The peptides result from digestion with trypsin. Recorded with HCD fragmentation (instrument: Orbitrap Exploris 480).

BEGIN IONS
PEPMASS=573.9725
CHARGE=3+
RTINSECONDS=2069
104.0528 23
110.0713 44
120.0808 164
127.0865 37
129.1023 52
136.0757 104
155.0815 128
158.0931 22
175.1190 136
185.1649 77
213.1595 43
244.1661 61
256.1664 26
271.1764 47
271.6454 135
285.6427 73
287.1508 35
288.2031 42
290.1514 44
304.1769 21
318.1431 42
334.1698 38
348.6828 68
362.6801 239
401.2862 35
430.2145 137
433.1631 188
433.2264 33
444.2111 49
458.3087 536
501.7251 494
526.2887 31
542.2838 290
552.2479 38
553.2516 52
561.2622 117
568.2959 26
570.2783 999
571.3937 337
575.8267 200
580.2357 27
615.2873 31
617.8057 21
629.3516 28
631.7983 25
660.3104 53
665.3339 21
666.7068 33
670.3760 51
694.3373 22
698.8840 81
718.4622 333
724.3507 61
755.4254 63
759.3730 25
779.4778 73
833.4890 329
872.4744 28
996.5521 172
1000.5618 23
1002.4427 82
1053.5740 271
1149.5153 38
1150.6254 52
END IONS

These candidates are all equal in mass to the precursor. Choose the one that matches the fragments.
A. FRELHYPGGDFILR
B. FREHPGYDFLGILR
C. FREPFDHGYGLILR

The answer is B. Matched fragment ions of the b and y series: 6 for A, 22 for B and 8 for C.

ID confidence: very strong, 99%
Assignments: 110.0713 is immonium H, 120.0808 is immonium F, 127.0865 is int. PG-CO, 136.0757 is immonium Y, 155.0815 is int. PG, 158.0931 is y1-NH3+, 175.1190 is y1+, 271.1764 is y2-NH3+, 285.6427 is b4++, 287.1508 is b2-NH3+, 288.2031 is y2+, 304.1769 is b2+, 318.1431 is int. PGY, 334.1698 is b5++, 362.6801 is b6++, 401.2862 is y3+, 444.2111 is b7++, 458.3087 is y4+, 501.7251 is b8++, 542.2838 is a4+, 553.2516 is b4-NH3+, 568.2959 is precursor-NH3+++, 570.2783 is b4+, 571.3937 is y5+, 631.7983 is b10++, 660.3104 is b11++, 718.4622 is y6+, 724.3507 is b6+, 833.4890 is y7+, 996.5521 is y8+, 1002.4427 is b8+, 1053.5740 is y9+, 1149.5153 is b9+, 1150.6254 is y10+